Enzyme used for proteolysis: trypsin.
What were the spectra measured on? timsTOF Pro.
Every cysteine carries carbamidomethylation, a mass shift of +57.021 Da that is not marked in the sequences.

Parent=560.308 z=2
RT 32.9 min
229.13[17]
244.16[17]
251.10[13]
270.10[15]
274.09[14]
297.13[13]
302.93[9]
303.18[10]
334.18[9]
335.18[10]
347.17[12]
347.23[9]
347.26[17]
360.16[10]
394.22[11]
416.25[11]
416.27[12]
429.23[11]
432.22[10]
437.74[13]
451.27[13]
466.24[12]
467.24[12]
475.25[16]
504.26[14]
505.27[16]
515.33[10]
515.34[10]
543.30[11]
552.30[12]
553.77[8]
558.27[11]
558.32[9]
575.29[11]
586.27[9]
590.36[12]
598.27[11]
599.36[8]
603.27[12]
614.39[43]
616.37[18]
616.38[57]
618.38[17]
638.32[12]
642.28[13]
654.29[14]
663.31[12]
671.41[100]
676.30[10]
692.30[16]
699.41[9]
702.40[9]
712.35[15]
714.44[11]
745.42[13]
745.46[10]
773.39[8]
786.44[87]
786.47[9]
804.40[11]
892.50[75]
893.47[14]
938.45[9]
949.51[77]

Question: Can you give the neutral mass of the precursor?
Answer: A neutral mass of 1118.601 Da follows from (m/z − 1.00728) × 2.

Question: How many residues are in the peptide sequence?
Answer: 11 residues in total.

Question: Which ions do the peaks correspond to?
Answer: {"347.23": "y3 +SIK", "614.39": "y6 +PGI", "671.41": "y7 +G", "786.44": "y8 +D", "949.51": "y9 +Y", "475.25": "y9(2+)", "334.18": "b3 +GIY", "603.27": "b6 +DGP", "773.39": "b8 +GI", "466.24": "y9-H2O(2+)", "575.29": "a6"}

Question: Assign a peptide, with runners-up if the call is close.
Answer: GIYDGPGISIK
Estimated confidence: almost certain
Close rivals: -
Further peaks fit a co-eluting peptide: EVFETVLQR [z=2] - y2 303.18, y4 515.33, y5 616.38, y6 745.42, y7 892.50